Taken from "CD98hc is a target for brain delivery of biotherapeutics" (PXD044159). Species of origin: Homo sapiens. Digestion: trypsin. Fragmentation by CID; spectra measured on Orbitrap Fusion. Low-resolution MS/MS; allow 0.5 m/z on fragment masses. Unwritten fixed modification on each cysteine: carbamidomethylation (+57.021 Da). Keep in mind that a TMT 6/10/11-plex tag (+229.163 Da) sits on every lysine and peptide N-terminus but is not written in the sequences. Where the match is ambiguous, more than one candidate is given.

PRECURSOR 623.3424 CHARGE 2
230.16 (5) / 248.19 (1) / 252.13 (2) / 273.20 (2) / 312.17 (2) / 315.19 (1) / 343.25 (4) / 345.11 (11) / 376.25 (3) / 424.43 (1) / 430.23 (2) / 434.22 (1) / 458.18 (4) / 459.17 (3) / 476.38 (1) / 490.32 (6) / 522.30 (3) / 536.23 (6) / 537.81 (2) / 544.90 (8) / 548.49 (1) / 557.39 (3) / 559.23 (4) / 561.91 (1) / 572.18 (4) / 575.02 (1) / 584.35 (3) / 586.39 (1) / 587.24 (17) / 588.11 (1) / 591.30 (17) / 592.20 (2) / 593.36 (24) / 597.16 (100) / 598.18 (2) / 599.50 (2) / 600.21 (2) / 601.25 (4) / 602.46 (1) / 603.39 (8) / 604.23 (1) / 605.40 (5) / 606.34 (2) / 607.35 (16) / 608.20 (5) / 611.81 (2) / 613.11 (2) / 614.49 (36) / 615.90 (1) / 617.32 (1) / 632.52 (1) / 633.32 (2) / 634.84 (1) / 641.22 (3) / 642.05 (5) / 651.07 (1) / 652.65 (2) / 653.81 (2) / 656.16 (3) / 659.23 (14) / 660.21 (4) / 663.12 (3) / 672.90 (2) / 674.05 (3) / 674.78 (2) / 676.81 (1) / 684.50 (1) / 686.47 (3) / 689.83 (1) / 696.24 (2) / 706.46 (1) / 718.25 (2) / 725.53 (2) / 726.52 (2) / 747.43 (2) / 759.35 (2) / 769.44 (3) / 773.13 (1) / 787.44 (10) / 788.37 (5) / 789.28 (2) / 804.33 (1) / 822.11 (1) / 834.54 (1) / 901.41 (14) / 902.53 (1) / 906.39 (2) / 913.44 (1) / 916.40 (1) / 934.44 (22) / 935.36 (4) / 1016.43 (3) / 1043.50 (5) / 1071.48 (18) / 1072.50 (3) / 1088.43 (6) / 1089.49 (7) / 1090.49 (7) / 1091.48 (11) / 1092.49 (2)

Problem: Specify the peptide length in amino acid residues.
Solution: It contains 8 residues.

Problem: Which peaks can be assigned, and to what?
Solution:
mz,ion
312.17,y2
459.17,y3
572.18,y4
659.23,y5
901.41,y7
345.11,b1
458.18,b2
587.24,b3
787.44,b5
934.44,b6
1071.48,b7
641.22,y5-H2O
769.44,b5-H2O
559.23,a3
1043.50,a7
614.49,precursor-H2O^2
588.11,b3 iso1
660.21,y5 iso1
902.53,y7 iso1
935.36,b6 iso1
1072.50,b7 iso1

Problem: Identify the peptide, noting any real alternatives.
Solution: DLESLFHR
Confidence: high
Also possible: -

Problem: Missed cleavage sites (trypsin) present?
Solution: No missed sites.

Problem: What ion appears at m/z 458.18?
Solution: Ion b2 is the peak at m/z 458.18: the first 2 residues (DL), charge 1+.